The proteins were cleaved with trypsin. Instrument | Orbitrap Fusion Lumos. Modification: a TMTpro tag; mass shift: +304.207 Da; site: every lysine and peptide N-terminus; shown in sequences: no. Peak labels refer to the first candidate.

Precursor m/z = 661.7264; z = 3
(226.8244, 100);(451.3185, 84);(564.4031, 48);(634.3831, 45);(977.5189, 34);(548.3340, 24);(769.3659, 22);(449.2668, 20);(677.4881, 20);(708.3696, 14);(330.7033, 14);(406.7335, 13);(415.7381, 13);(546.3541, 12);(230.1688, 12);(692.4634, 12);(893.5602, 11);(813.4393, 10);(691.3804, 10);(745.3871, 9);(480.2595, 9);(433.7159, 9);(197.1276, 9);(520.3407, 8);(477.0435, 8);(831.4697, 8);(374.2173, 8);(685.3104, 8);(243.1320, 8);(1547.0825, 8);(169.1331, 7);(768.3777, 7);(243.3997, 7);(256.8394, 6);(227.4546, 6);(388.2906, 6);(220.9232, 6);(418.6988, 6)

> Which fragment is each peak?
451.3185 = y1; 546.3541 = b2; 564.4031 = y2; 677.4881 = y3; 893.5602 = y5; 977.5189 = b6

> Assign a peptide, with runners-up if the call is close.
QLNSTEISELIK
How sure: very strong

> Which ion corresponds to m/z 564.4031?
The ion at m/z 564.4031 is y2, corresponding to the last 2 residues (IK), charge 1+.

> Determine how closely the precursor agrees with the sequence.
Error +1.4 ppm vs. calculated m/z 661.7254.

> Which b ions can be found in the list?
b2 and b6.

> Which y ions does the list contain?
y1, y2, y3 and y5.